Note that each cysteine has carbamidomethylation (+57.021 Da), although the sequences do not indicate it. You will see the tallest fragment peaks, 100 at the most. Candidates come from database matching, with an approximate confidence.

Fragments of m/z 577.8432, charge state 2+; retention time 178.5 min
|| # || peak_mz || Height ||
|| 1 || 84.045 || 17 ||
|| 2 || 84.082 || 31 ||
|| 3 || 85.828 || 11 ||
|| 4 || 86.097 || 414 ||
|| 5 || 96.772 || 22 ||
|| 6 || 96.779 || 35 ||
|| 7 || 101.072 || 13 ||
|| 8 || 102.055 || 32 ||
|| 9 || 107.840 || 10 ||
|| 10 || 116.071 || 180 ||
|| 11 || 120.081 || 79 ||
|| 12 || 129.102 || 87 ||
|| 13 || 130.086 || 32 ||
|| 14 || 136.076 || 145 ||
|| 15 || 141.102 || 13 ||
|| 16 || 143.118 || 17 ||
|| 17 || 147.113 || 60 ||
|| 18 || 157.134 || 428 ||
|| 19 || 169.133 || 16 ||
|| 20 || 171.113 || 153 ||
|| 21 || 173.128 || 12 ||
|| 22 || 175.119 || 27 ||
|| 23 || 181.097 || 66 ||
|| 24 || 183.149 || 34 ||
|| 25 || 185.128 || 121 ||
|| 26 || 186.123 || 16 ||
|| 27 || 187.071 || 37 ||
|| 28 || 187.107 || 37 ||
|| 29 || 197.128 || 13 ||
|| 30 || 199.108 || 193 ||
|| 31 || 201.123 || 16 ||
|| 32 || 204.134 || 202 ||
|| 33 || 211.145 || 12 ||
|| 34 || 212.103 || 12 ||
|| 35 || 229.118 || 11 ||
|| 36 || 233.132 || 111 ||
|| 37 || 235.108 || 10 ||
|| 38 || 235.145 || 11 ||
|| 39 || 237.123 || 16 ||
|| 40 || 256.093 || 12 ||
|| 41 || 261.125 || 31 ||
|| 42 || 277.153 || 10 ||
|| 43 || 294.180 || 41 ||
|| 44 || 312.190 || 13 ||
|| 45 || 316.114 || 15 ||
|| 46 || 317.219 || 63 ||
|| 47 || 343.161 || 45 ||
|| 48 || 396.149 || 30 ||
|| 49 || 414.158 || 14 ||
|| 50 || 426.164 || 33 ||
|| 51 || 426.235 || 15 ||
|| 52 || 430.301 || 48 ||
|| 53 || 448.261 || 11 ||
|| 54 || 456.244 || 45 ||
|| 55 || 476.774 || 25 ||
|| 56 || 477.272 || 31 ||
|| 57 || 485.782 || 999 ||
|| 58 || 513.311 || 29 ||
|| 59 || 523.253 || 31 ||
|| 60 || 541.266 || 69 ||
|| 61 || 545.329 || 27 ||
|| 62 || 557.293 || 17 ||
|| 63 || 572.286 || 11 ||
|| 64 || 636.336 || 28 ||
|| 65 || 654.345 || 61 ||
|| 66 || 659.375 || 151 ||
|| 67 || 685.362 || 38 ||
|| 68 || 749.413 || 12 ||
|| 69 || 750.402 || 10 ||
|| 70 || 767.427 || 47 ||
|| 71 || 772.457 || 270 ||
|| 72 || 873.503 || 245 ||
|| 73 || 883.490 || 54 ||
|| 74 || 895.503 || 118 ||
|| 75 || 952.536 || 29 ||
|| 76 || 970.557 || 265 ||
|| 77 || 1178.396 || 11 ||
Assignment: ALPTINDLIGK
Confidence in the match: 0.99
Competing matches: -
Chemical formula: C52H91N13O16 | Precursor error: +1.0 ppm | Bond coverage: 9 of 10 | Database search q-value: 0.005 | Observed mass: 1153.672 Da | Cleavage: one end was not made by the enzyme | Order not fixed by the main ion series: A1-L2
Explained peaks: immonium K-NH3 = 84.082, immonium L/I = 86.097, y1-H2O = 129.102, y1-NH3 = 130.086, int IG-CO = 143.118, y1 = 147.113, a2 = 157.134, int IG = 171.113, int PT-H2O = 181.097, int LP-CO = 183.149, b2 = 185.128, y2-H2O = 186.123, y2-NH3 = 187.107, int PT = 199.108, int DL-CO = 201.123, y2 = 204.134, int LP = 211.145, int DL = 229.118, int LPT-H2O = 294.180, int LPT = 312.190, y3 = 317.219, int IND = 343.161, int PTIN = 426.235, y4 = 430.301, int INDL = 456.244, y9-H2O++ = 476.774, y9-NH3++ = 477.272, y9++ = 485.782, y5 = 545.329, int PTINDL = 654.345, y6 = 659.375, y7 = 772.457, y8 = 873.503, y9 = 970.557

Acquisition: Sample details: organism: Synechococcus; treatment: cyanophage infection. Peptides were generated by digestion with trypsin. Instrument: Q Exactive; fragmentation: HCD.